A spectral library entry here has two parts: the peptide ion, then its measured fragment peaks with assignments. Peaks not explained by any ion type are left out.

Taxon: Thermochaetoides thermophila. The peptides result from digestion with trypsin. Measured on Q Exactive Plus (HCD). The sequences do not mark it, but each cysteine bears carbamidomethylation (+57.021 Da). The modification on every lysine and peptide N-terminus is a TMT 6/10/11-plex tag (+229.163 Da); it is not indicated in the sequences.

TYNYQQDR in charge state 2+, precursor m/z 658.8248
101.071 9 imm. Q
112.087 8 imm. R-NH3
136.075 24 imm. Y
158.092 7 y1-NH3
175.119 100 y1
230.169 53 intact tag
273.119 10 y2-NH3
290.145 4 y2
303.222 14 a1
331.216 22 b1
401.177 9 y3-NH3
418.203 6 y3
466.285 6 a2
494.280 18 b2
546.262 5 y4
580.328 11 a3
608.324 57 b3
649.817 15 prec-H2O++
650.313 36 prec-NH3++
709.326 11 y5
743.391 18 a4
771.386 40 b4
806.340 7 y6-NH3
823.369 14 y6
871.447 12 a5
899.445 38 b5
986.429 39 y7
1027.500 13 b6
1125.499 10 b7-NH3
1142.525 58 b7
Match probability: 0.99

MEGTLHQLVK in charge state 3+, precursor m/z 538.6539
110.071 82 imm. H
230.170 32 intact tag
266.124 9 internal HQ
376.275 59 y1
427.276 12 y5++
449.736 25 b6++
475.343 62 y2
490.252 7 b2
513.765 41 b7++
532.978 22 prec-NH3+++
547.274 7 b3
570.307 10 b8++
588.427 71 y3
620.329 6 a4
648.322 54 b4
698.475 6 y4-H2O
699.456 15 y4-NH3
716.486 45 y4
733.411 15 a5
743.397 8 b5-H2O
761.406 100 b5
853.543 6 y5
898.464 15 b6
Match probability: 0.99

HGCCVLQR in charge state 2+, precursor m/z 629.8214
112.086 6 imm. R-NH3
158.092 4 y1-NH3
175.119 48 y1
230.170 68 intact tag
242.149 5 internal LQ
286.150 12 y2-NH3
303.177 8 y2
339.233 18 a1
367.228 33 b1
372.659 23 b4++
399.235 7 y3-NH3
416.260 5 y3
422.192 15 b5++
424.250 6 b2
478.737 5 b6++
584.279 8 b3
620.817 6 prec-H2O++
621.309 19 prec-NH3++
675.361 7 y5
716.316 6 a4
744.311 29 b4
815.384 17 a5
835.389 12 y6
843.379 43 b5
892.411 100 y7
956.462 41 b6
1056.526 5 a7
1084.514 26 b7
Match probability: 0.99

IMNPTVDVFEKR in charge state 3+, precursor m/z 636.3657
120.081 19 imm. F
175.119 19 y1
230.170 54 intact tag
266.691 30 y2++
315.259 14 a1
343.253 23 b1
413.202 4 internal PTVD
454.281 100 y5++
474.294 16 b2
515.347 5 y2-NH3
532.375 5 y2
560.344 5 a3
588.337 42 b3
630.362 7 prec-H2O+++
630.693 11 prec-NH3+++
644.392 8 y3-NH3
660.379 28 y9++
708.890 5 y10-NH3++
709.387 6 y10-NH3++ isotope
717.401 14 y10++
768.428 5 b5-H2O
782.920 40 y11++
786.437 11 b5
791.463 12 y4-NH3
808.486 7 y4
885.501 5 b6
907.559 7 y5
1000.533 52 b7
1005.557 10 y6-NH3
1022.580 12 y6
1121.650 6 y7
1319.755 13 y9
Match probability: 0.99

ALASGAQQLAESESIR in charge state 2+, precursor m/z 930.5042
175.119 48 y1
230.169 75 intact tag
273.212 35 a1
301.206 100 b1
358.208 12 y3-NH3
375.234 39 y3
386.295 24 a2
414.291 92 b2
485.327 74 b3
572.359 37 b4
591.309 47 y5
629.379 18 b5
700.418 34 b6
720.351 15 y6
791.387 32 y7
828.478 40 b7
904.472 28 y8
921.492 39 prec-H2O++
921.998 68 prec-NH3++
928.540 13 a8
956.536 43 b8
1032.527 13 y9
1069.617 37 b9
1140.655 21 b10
1160.578 30 y10
1214.601 8 y11-NH3
1231.621 11 y11
1269.696 24 b11
1288.645 41 y12
1375.682 68 y13
1446.716 66 y14
1485.770 13 b13
1559.795 54 y15
Match probability: 0.99